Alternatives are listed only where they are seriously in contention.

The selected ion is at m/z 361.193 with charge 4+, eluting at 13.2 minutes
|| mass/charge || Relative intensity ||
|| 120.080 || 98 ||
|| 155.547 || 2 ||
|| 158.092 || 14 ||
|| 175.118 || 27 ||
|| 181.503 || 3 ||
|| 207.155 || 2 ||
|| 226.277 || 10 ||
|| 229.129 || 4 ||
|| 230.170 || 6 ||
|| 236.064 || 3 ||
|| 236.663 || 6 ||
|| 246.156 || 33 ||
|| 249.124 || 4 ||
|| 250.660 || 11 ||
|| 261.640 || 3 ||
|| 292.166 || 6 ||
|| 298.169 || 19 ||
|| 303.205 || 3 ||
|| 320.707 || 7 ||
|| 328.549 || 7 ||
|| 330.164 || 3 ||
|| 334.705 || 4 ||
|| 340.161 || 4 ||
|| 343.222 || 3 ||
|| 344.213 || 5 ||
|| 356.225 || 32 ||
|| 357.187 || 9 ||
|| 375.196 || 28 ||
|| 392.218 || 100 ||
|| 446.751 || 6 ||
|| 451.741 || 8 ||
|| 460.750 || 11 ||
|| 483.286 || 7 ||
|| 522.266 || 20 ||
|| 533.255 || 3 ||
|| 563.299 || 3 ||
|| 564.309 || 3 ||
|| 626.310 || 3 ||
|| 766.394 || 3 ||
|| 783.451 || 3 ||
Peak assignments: 175.118 (y1 +R), 246.156 (y2 +A), 375.196 (y3 +E), 522.266 (y4 +F), 261.640 (y4²⁺), 330.164 (y5²⁺ +H), 344.213 (b1 +(+229.16)-N), 250.660 (b2²⁺ +R), 334.705 (b4²⁺ +PA), 392.218 (b5²⁺ +D), 460.750 (b6²⁺ +H), 158.092 (y1-NH3), 229.129 (y2-NH3), 357.187 (y3-H2O), 483.286 (b2-NH3), 451.741 (b6-H2O²⁺), 120.080 (F immonium), 230.170 (tag ion)
Putative IDs:
  (+229.16)-NRPADHFEAR (confident)
Molecular formula: C59[13C]4H97N20[15N]O18
Calculated mass: 1440.7425 Da
Matched intensity: 75%
Bonds covered: 8 of 9
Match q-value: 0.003
Protein match: Acireductone dioxygenase (ADI1, Q9BV57)
Position in protein: 159-168
Organism: Homo sapiens
Precursor neutral mass: 1440.743 Da
Peptide ends: one end was not made by the enzyme

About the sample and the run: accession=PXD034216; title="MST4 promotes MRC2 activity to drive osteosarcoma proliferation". The sample was prepared from Homo sapiens. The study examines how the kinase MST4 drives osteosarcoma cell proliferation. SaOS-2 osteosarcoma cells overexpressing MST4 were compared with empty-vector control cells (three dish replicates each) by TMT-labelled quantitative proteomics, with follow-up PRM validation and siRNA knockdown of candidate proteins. Sample details: strain: SaOS-2; material: osteosarcoma cells; tmt mix: MST4 overexpression and empty vector control, three replicates each. For digestion, trypsin was used. Spectra from Orbitrap Fusion, fragmentation method HCD.